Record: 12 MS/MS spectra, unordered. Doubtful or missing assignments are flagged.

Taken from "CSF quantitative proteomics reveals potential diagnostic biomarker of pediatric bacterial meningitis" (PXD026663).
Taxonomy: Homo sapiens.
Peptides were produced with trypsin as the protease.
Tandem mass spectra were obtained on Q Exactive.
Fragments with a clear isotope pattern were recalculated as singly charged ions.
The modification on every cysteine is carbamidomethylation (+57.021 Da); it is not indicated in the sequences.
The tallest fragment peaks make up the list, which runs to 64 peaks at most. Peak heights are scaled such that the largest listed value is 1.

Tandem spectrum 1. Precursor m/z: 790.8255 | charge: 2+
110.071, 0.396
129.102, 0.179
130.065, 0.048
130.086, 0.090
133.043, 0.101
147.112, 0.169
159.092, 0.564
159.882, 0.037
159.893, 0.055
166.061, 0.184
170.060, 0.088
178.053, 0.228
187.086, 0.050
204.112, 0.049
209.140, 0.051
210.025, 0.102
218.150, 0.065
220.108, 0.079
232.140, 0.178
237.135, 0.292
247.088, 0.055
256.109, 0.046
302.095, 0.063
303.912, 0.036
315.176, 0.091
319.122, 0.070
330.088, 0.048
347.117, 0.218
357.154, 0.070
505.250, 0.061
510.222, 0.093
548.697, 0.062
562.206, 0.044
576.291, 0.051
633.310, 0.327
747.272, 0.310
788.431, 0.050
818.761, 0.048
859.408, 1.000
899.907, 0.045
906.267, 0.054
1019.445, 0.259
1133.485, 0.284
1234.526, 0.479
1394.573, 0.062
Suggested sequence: WCTNCPEGACIGR (prob. 0.99)
Molecular formula: C63H97N21O21S3
Calculated mass: 1579.6330 Da
Mass error: +2.2 ppm
Matched intensity: 55%
Protein's organism: Homo sapiens
Observed mass: 1579.636 Da
Residues the ladder does not order: P6-E7, C10-I11, G12-R13
Fragment annotation: 133.043 [immonium C(cam)], 159.092 [immonium W], 232.140 [y2+], 319.122 [a2+], 347.117 [b2+], 505.250 [y4+], 510.222 [y9++], 562.206 [b4+], 576.291 [y5+], 633.310 [y6+], 859.408 [y8+], 1019.445 [y9+], 1133.485 [y10+], 1234.526 [y11+], 1394.573 [y12+]

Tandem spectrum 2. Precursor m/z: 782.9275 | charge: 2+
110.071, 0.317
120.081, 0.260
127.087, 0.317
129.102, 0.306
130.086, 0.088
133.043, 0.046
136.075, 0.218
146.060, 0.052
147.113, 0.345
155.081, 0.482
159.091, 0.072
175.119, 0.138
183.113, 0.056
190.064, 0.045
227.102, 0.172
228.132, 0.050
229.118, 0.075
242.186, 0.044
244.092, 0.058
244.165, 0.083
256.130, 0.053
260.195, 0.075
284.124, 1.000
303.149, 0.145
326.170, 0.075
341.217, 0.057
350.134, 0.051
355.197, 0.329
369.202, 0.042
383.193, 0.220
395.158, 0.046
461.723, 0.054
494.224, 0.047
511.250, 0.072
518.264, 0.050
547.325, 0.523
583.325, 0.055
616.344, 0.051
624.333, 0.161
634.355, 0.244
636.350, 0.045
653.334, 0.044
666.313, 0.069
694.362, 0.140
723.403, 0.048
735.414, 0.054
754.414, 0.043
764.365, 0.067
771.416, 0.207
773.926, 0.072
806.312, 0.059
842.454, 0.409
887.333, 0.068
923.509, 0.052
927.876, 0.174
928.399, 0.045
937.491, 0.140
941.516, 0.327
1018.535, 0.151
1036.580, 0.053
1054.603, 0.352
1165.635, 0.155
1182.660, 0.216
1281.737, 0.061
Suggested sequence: GEPARIKIFEGGYK (prob. 0.85)
Molecular formula: C72H113N19O20
Calculated mass: 1563.8409 Da
Mass error: -0.3 ppm
Matched intensity: 35%
Protein's organism: Homo sapiens
Observed mass: 1563.840 Da
Residues the ladder does not order: E2-P3, A4-R5, K7-Y13
Fragment annotation: 120.081 [immonium F], 129.102 [y1-H2O+], 130.086 [y1-NH3+], 136.075 [immonium Y], 147.113 [y1+], 244.092 [int. EGG], 256.130 [a3+], 284.124 [b3+], 735.414 [b7-NH3+], 754.414 [y13++], 773.926 [precursor-H2O++], 923.509 [y8-H2O+], 941.516 [y8+], 1036.580 [y9-H2O+], 1054.603 [y9+], 1281.737 [y11+]

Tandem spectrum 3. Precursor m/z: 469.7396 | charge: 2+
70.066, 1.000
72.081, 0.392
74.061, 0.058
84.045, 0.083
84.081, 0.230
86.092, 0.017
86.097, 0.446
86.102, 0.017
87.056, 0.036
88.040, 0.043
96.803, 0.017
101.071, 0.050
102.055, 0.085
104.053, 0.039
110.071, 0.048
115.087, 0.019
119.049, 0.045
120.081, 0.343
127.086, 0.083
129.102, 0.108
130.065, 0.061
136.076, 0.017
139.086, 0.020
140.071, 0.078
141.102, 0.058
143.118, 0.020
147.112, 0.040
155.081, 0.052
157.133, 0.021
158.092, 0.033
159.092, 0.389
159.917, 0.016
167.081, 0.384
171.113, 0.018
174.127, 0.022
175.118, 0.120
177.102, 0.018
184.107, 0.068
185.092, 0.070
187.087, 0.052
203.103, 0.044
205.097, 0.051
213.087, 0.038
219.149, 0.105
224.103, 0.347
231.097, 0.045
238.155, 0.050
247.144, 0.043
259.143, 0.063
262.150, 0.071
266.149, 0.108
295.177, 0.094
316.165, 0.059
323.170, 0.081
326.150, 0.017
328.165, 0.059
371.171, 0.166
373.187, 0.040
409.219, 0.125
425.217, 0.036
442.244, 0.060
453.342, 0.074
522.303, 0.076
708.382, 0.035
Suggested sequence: ETWLFSR (prob. 0.99)
Molecular formula: C44H63N11O12
Calculated mass: 937.4658 Da
Mass error: -1.2 ppm
Matched intensity: 30%
Observed mass: 937.465 Da
Residues the ladder does not order: E1-T2
Fragment annotation: 74.061 [immonium T], 84.045 [immonium E-H2O], 86.097 [immonium L/I], 102.055 [a1+], 120.081 [immonium F], 158.092 [y1-NH3+], 159.092 [immonium W], 175.118 [y1+], 203.103 [a2+], 213.087 [b2-H2O+], 231.097 [b2+], 262.150 [y2+], 409.219 [y3+], 522.303 [y4+], 708.382 [y5+]

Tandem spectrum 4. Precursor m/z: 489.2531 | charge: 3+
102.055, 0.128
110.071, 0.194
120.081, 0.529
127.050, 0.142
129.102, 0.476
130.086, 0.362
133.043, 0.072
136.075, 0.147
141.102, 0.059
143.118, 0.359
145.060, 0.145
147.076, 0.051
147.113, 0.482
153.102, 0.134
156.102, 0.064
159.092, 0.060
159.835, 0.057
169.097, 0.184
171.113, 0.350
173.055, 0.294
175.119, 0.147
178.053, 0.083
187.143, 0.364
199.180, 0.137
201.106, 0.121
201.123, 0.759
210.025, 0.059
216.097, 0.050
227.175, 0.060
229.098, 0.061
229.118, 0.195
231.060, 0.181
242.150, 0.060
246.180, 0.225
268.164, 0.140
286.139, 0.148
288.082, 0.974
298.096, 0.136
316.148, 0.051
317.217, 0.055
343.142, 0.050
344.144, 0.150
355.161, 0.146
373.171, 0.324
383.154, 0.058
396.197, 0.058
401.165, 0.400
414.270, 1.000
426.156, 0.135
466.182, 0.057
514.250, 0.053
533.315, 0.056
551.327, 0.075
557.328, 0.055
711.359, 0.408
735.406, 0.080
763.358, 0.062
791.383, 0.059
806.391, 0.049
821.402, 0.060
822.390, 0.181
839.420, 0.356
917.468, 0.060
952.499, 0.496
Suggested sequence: LGDDLLQCHPAVK (prob. 0.99)
Molecular formula: C63H104N18O20S
Calculated mass: 1464.7395 Da
Mass error: -1.4 ppm
Matched intensity: 78%
Protein's organism: Homo sapiens
Observed mass: 1464.737 Da
Residues the ladder does not order: L1-G2
Fragment annotation: 110.071 [immonium H], 129.102 [y1-H2O+], 130.086 [y1-NH3+], 133.043 [immonium C(cam)], 141.102 [int. PA-CO], 143.118 [a2+], 145.060 [int. GD-CO], 147.113 [y1+], 153.102 [b2-H2O+], 169.097 [int. PA], 171.113 [b2+], 173.055 [int. GD], 199.180 [int. LL-CO], 201.123 [int. DL-CO], 227.175 [int. LL], 229.118 [int. DL], 231.060 [int. DD], 242.150 [int. LQ], 246.180 [y2+], 268.164 [int. PAV], 286.139 [b3+], 288.082 [int. GDD], 298.096 [int. CH], 317.217 [y3+], 344.144 [int. DDL], 373.171 [a4+], 383.154 [b4-H2O+], 401.165 [b4+], 414.270 [y4+], 426.156 [int. QCH], 466.182 [int. CHPA], 514.250 [b5+], 551.327 [y5+], 711.359 [y6+], 822.390 [y7-NH3+], 839.420 [y7+], 952.499 [y8+]

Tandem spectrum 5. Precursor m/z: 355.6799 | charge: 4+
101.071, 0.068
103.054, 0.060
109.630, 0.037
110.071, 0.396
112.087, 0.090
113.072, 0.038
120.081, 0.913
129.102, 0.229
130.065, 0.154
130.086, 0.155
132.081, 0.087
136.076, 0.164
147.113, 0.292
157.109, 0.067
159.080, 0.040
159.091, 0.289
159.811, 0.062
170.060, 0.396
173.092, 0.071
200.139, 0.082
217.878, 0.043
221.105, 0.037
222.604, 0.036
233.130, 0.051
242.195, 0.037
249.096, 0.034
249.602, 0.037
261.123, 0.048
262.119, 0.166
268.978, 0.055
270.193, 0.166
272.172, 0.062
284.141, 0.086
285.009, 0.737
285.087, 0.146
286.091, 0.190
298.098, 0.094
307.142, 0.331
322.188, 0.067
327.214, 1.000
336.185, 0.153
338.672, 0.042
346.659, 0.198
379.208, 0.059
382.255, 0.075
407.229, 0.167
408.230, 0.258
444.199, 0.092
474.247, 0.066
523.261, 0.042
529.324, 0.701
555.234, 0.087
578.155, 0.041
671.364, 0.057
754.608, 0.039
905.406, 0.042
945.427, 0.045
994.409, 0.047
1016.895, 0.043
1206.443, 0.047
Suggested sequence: RLGM[+15.9949]FNIQHCK (prob. 0.99)
Molecular formula: C60H98N20O16S2
Calculated mass: 1418.6911 Da
Mass error: -0.4 ppm
Matched intensity: 43%
Protein's organism: Homo sapiens
Observed mass: 1418.690 Da
Residues the ladder does not order: R1-L2, F5-Q8
Fragment annotation: 101.071 [immonium Q], 110.071 [immonium H], 112.087 [immonium R-NH3], 120.081 [immonium F], 129.102 [y1-H2O+], 130.086 [y1-NH3+], 147.113 [y1+], 222.604 [y3++], 242.195 [a2+], 270.193 [b2+], 307.142 [y2+], 327.214 [b3+], 379.208 [int. IQH], 444.199 [y3+], 474.247 [b4+], 555.234 [y4-NH3+], 671.364 [b6-CH4SO+]

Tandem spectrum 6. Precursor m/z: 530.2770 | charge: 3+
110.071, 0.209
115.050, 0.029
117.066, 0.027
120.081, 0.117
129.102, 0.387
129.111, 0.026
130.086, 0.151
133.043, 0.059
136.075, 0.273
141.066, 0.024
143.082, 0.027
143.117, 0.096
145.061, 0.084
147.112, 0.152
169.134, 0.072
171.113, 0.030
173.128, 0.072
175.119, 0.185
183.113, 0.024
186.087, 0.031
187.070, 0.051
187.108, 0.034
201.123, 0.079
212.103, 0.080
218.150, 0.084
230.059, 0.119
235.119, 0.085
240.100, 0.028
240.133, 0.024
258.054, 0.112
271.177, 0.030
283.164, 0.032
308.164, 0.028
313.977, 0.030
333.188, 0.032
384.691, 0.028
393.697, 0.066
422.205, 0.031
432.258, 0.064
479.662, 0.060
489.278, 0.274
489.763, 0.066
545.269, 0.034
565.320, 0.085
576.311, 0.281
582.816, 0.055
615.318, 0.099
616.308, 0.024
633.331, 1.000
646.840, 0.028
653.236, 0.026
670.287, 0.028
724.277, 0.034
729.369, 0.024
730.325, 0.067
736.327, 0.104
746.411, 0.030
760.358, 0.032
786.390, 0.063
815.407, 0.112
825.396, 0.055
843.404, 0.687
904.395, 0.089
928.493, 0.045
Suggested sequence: KAPPPPASIPMPDDR (prob. 0.60)
Observed mass: 1587.809 Da
Fragment annotation: 175.119 [y1+], 183.113 [b2-NH3+], 422.205 [y7++], 730.325 [y6+], 746.411 [b8+], 825.396 [y7-H2O+], 843.404 [y7+]

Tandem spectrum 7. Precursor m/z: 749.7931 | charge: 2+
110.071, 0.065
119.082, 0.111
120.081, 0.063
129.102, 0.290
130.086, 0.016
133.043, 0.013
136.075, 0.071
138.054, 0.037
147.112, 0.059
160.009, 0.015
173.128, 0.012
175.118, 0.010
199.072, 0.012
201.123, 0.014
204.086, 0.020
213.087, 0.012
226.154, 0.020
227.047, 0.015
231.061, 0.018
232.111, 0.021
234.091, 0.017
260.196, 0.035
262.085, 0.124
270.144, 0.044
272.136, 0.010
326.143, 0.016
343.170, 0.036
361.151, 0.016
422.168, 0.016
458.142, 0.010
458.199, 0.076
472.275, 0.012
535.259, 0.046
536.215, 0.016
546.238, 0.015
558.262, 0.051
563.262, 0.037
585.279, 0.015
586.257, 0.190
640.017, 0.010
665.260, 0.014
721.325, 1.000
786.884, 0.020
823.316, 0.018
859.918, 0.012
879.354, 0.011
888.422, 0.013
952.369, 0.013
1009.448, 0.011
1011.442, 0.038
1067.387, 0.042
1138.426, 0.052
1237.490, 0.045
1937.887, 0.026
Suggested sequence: TCVADESAENCDK (prob. 0.90)
Molecular formula: C56H91N17O27S2
Calculated mass: 1497.5712 Da
Mass error: +0.3 ppm
Matched intensity: 25%
Protein's organism: Homo sapiens
Observed mass: 1497.572 Da
Residues the ladder does not order: T1-C2, S7-A8, C11-D12
Fragment annotation: 129.102 [y1-H2O+], 130.086 [y1-NH3+], 133.043 [immonium C(cam)], 147.112 [y1+], 234.091 [a2+], 262.085 [b2+], 361.151 [b3+], 422.168 [y3+], 536.215 [y4+], 665.260 [y5+], 823.316 [y7+], 952.369 [y8+], 1067.387 [y9+], 1138.426 [y10+], 1237.490 [y11+]

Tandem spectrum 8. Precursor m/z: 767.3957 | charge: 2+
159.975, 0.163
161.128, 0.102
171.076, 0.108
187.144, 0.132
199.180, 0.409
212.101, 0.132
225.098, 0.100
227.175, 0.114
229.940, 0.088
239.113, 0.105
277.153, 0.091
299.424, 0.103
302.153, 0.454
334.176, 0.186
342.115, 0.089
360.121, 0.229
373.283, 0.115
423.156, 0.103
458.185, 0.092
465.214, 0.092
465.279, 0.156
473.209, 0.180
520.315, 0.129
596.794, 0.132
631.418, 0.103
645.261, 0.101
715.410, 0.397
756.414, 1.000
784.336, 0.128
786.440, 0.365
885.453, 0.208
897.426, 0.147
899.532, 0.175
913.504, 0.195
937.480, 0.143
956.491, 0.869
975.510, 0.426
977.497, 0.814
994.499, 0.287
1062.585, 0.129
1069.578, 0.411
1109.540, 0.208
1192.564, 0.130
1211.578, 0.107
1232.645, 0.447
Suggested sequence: MGIYLAEPQWAVR (prob. 0.90)
Molecular formula: C71H108N18O18S
Calculated mass: 1532.7810 Da
Mass error: -2.7 ppm
Matched intensity: 35%
Protein's organism: Homo sapiens
Observed mass: 1532.777 Da
Residues the ladder does not order: M1-I3, P8-R13
Fragment annotation: 302.153 [b3+], 334.176 [int. GIY], 465.214 [b4+], 756.414 [y6+], 885.453 [y7+], 956.491 [y8+], 1069.578 [y9+], 1232.645 [y10+]

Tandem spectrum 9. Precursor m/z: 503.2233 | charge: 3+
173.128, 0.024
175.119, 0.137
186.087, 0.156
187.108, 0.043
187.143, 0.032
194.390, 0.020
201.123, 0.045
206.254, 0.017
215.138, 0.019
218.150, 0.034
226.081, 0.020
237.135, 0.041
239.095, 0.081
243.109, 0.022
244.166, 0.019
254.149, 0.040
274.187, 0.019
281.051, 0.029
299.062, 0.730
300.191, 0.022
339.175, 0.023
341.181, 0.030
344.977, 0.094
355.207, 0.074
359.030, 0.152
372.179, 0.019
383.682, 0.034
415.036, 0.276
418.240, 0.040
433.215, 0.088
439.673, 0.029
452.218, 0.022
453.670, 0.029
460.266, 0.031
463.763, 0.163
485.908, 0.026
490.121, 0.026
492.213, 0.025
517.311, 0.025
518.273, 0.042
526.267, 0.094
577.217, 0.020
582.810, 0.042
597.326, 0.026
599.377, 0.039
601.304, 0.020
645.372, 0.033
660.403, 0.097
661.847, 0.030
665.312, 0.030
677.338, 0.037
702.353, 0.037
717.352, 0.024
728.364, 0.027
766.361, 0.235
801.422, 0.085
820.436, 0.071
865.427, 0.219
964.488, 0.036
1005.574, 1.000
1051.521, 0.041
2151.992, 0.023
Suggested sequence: CKCHGVSGSCSIR (prob. 0.90)
Molecular formula: C57H98N22O20S3
Calculated mass: 1506.6490 Da
Mass error: -0.6 ppm
Matched intensity: 15%
Protein's organism: Homo sapiens
Observed mass: 1506.648 Da
Residues the ladder does not order: C1-G5, S7-I12
Fragment annotation: 175.119 [y1+], 383.682 [y7++], 433.215 [y8++], 665.312 [y12-H2O++], 766.361 [y7+], 865.427 [y8+]

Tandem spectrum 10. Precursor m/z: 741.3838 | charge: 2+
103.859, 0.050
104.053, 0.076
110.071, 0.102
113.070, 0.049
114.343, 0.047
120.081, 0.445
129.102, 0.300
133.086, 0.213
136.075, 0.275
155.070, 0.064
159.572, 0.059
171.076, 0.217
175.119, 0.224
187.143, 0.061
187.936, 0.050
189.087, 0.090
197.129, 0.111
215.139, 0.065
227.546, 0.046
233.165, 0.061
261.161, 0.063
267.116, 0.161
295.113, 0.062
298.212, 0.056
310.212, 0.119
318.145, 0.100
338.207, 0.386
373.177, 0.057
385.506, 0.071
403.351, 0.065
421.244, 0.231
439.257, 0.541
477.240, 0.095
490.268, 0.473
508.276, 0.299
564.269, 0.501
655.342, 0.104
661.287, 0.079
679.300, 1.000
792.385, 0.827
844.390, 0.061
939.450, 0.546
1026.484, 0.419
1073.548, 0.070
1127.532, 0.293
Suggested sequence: QLITSFLDSSQSR (prob. 0.99)
Molecular formula: C63H104N18O23
Calculated mass: 1480.7522 Da
Mass error: +0.6 ppm
Matched intensity: 65%
Protein's organism: Homo sapiens
Observed mass: 1480.753 Da
Residues the ladder does not order: Q1-I3, S10-S12
Fragment annotation: 120.081 [immonium F], 171.076 [int. TS-H2O], 175.119 [y1+], 187.143 [int. IT-CO], 189.087 [int. TS], 197.129 [int. IT-H2O], 215.139 [int. IT], 233.165 [int. FL-CO], 261.161 [int. FL], 338.207 [b3-NH3+], 373.177 [y3-NH3+], 439.257 [b4-NH3+], 477.240 [y4+], 564.269 [y5+], 661.287 [y6-H2O+], 679.300 [y6+], 792.385 [y7+], 939.450 [y8+], 1026.484 [y9+], 1127.532 [y10+]

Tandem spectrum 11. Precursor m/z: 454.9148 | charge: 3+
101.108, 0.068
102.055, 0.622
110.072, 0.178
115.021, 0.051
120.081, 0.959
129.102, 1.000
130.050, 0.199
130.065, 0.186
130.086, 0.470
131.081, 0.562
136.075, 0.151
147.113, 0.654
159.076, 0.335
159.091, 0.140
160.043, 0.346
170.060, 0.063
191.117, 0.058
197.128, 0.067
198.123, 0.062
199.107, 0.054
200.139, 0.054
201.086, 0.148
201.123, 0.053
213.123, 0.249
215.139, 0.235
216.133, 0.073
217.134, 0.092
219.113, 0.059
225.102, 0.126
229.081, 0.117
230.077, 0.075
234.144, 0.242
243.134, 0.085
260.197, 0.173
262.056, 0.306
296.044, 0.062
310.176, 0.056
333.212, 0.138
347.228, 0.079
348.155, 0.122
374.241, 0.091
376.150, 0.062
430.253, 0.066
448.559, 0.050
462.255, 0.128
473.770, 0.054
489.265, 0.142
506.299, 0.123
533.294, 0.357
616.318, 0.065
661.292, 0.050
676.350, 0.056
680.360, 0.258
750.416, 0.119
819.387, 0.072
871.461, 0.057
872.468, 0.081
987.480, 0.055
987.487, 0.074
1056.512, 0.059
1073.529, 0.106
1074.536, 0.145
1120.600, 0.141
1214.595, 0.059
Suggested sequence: LESSSHYVISLK (prob. 0.99)
Molecular formula: C61H99N15O20
Calculated mass: 1361.7191 Da
Mass error: +2.6 ppm
Matched intensity: 36%
Protein's organism: Homo sapiens
Observed mass: 1361.723 Da
Residues the ladder does not order: L1-E2, H6-I9
Fragment annotation: 101.108 [immonium K], 102.055 [immonium E], 110.072 [immonium H], 129.102 [y1-H2O+], 130.086 [y1-NH3+], 136.075 [immonium Y], 147.113 [y1+], 215.139 [a2+], 243.134 [b2+], 260.197 [y2+], 347.228 [y3+], 430.253 [y7++], 473.770 [y8++], 616.318 [y11-H2O++], 1120.600 [y10+]

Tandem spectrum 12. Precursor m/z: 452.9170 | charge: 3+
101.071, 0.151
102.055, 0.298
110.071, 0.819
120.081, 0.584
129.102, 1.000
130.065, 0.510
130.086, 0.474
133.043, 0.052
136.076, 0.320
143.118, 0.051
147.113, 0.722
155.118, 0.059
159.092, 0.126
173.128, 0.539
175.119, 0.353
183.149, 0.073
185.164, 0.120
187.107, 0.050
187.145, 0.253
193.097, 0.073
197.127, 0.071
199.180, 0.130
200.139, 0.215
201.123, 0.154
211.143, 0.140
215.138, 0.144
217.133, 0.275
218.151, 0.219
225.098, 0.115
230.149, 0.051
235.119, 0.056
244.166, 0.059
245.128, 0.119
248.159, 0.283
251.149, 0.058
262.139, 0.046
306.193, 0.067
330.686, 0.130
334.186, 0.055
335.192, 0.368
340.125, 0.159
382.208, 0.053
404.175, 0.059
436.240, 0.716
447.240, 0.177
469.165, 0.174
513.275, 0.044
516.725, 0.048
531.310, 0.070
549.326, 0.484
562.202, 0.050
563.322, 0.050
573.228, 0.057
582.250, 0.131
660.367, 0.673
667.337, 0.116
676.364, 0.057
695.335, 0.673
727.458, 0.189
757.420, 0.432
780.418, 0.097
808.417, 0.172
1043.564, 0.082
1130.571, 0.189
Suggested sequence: LIHSDEILTSTK (prob. 0.99)
Molecular formula: C59H101N15O21
Calculated mass: 1355.7296 Da
Mass error: -0.3 ppm
Matched intensity: 52%
Protein's organism: Homo sapiens
Observed mass: 1355.729 Da
Residues the ladder does not order: H3-E6
Fragment annotation: 102.055 [immonium E], 110.071 [immonium H], 129.102 [y1-H2O+], 130.086 [y1-NH3+], 147.113 [y1+], 159.092 [y3-H2O++], 199.180 [a2+], 217.133 [b4-H2O++], 230.149 [y2-H2O+], 248.159 [y2+], 335.192 [y3+], 340.125 [int. HSD], 436.240 [y4+], 447.240 [precursor-NH3+++], 469.165 [int. HSDE], 531.310 [y5-H2O+], 549.326 [y5+], 667.337 [a6+], 695.335 [b6+], 808.417 [b7+], 1130.571 [y10+]